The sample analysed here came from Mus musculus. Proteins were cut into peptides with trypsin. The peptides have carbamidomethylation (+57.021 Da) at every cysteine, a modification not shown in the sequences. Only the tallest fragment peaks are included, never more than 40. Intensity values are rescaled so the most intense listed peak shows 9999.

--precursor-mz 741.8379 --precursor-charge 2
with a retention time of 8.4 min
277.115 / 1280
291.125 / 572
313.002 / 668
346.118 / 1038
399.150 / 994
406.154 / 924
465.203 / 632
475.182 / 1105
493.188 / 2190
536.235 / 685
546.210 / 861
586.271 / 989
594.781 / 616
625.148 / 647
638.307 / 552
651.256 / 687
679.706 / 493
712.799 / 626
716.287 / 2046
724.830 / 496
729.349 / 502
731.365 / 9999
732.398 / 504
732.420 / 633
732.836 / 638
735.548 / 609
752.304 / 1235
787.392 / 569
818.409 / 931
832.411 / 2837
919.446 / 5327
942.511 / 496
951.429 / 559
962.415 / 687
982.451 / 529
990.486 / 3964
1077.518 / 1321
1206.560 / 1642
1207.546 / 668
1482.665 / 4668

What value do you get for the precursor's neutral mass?
Neutral mass: 1481.661 Da; formula: (m/z − 1.00728) × 2.

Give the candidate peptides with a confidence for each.
FEESASTPETWAK
Reliability: 99%

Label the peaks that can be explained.
277.115 b(2); 406.154 b(3); 475.182 b(4)-H2O; 493.188 b(4); 546.210 b(5)-H2O; 594.781 y(11)-H2O++; 651.256 b(6); 731.365 y(6); 732.836 prec-H2O++; 752.304 b(7); 832.411 y(7); 919.446 y(8); 990.486 y(9); 1077.518 y(10); 1206.560 y(11); 1482.665 prec